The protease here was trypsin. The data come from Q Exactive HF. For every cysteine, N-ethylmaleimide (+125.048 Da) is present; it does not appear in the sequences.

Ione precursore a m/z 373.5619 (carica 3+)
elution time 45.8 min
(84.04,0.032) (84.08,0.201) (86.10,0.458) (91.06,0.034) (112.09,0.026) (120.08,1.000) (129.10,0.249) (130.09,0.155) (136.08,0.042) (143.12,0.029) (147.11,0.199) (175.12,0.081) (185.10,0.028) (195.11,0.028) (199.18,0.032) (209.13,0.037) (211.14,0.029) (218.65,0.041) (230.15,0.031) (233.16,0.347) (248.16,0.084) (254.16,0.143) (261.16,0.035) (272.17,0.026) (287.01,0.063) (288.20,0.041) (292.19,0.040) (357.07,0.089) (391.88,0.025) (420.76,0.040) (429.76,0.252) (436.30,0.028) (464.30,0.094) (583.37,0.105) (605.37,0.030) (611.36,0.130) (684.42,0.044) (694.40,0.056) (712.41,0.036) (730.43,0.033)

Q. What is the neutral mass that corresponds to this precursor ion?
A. In daltons, 1117.664, from (m/z − 1.00728) × 3.

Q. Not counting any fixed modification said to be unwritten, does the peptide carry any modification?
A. No reportable modification.

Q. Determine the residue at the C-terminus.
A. That is lysine (K).

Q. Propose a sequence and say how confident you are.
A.
  FLPRPLFTK (prob. 99%)

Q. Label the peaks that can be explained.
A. 120.08: imm. F; 86.10: imm. L/I; 233.16: a2; 429.76: y7^2; 129.10: y1-H2O; 84.08: imm. K-NH3; 147.11: y1; 130.09: y1-NH3; 254.16: internal PR; 611.36: b5; 583.37: a5; 464.30: internal LPRP; 248.16: y2; 420.76: y7-H2O^2; 712.41: internal PRPLFT; 261.16: b2; 230.15: y2-H2O; 605.37: y5; 211.14: internal LP; 112.09: imm. R-NH3

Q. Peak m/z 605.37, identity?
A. At m/z 605.37: y5, corresponding to the last 5 residues (PLFTK), charge 1+.

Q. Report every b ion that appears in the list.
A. b2 and b5.